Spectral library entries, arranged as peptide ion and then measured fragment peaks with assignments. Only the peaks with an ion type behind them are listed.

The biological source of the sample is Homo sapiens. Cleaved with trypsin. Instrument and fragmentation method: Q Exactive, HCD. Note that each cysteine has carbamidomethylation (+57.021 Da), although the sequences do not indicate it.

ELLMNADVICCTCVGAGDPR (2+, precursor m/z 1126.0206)
```
175.1221 : 7 <y1>
186.0902 : 2 <internal NA>
215.1414 : 4 <a2>
225.1272 : 2 <b2-H2O>
243.1362 : 12 <b2>
246.0932 : 2 <internal MN>
272.1745 : 100 <y2>
338.2122 : 5 <b3-H2O>
356.2196 : 8 <b3>
359.1784 : 3 <internal LMN>
400.1857 : 2 <internal NADV>
444.2274 : 3 <y4>
515.2567 : 2 <y5>
572.2829 : 10 <y6>
654.3316 : 3 <b6-H2O>
655.3161 : 5 <b6-NH3>
671.3507 : 3 <y7>
672.3408 : 2 <b6>
787.3613 : 3 <b7>
831.3819 : 5 <y8>
868.4260 : 3 <b8-H2O>
869.4127 : 3 <b8-NH3>
886.4325 : 3 <b8>
932.4362 : 3 <y9>
1092.4679 : 5 <y10>
1252.5090 : 24 <y11>
1365.5973 : 16 <y12>
1464.6255 : 7 <y13>
1579.6573 : 9 <y14>
1650.6952 : 5 <y15>
1764.7863 : 5 <y16>
1895.7736 : 3 <y17>
```
Est. probability: 99%